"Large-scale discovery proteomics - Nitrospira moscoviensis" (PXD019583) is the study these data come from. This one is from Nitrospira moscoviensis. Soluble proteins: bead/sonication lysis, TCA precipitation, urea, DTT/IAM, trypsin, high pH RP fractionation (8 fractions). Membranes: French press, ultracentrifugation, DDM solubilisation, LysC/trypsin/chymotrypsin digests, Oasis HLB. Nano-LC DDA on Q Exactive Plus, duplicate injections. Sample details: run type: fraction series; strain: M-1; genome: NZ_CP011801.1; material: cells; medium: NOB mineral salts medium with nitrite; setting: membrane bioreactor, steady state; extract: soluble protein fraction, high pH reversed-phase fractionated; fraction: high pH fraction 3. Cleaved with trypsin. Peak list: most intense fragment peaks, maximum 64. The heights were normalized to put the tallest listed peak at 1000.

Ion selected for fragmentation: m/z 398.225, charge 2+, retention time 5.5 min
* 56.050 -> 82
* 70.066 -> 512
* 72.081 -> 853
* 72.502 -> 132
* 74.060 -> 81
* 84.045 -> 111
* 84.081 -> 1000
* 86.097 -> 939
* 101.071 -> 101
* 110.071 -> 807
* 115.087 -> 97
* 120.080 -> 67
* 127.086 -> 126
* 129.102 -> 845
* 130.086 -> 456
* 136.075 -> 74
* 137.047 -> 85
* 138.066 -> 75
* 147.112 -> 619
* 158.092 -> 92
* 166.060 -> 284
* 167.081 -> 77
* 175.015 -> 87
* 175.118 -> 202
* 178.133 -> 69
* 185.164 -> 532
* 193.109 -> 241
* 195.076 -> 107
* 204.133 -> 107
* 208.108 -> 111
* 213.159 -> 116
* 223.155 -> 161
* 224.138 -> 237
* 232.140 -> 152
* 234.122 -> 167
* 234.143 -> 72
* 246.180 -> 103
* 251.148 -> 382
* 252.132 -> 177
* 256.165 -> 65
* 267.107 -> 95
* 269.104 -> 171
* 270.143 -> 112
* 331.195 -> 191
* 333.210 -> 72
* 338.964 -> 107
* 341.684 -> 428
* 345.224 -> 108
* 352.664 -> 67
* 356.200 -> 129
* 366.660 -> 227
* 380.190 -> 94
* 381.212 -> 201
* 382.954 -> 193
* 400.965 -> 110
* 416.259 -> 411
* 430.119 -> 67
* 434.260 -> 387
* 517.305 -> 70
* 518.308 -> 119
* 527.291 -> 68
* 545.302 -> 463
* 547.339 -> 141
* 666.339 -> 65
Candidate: LHELAGR - high, 98%
Modifications: none
Chemical formula: C34H58N12O10
Calculated monoisotopic mass: 794.4399 Da
Matched intensity: 29%
Cleavages seen: 5 of 6
Protein match: Uncharacterized protein (NITMOv2_3930, A0A0K2GH79)
Location: 63-69
Organism: Nitrospira moscoviensis
Neutral mass: 794.435 Da
Explained peaks:
mz,ion
175.12,y1
232.14,y2
416.26,y4
545.30,y5
341.68,y6++
251.15,b2
380.19,b3
158.09,y1-NH3
527.29,y5-H2O
223.16,a2
84.05,imm. E-H2O
86.10,imm. L/I
110.07,imm. H